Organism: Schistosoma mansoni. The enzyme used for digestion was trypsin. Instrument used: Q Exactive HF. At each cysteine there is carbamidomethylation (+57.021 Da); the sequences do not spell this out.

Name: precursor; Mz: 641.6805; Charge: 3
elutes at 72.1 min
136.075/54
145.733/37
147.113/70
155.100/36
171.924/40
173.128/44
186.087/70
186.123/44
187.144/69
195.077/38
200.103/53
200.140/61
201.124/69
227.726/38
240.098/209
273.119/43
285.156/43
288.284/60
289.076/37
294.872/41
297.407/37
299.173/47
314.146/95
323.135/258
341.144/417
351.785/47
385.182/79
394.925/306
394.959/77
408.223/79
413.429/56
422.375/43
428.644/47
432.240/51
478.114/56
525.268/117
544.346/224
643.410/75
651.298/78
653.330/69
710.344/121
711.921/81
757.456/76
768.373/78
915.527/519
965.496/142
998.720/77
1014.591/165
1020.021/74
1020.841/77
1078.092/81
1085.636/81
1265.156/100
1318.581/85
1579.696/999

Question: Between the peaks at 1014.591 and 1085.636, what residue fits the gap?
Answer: That is a gap of 71.045, so it matches alanine (A) (residue mass 71.037).

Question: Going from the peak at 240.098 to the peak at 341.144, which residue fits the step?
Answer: Subtraction gives 101.046, which matches the residue mass of threonine (T) (101.048).

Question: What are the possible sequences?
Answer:
#1 (pyro)-QQTLANAQAVSANVANLVK: secure

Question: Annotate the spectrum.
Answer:
147.113,y1+
240.098,b2+
273.119,internal-SAN
285.156,internal-ANV
299.173,internal-LAN
314.146,internal-NAQ
323.135,b3-H2O+
341.144,b3+
385.182,internal-ANAQ
525.268,b5+
544.346,y5+
643.410,y6+
710.344,b7+
757.456,y7+
915.527,y9+
1014.591,y10+
1085.636,y11+

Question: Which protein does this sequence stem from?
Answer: Putative talin (G4V654), residues 1772 to 1790 (other genes whose proteins hold it: 2).

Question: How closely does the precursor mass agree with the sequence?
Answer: With a calculated m/z of 641.6813, the error comes to -1.3 ppm.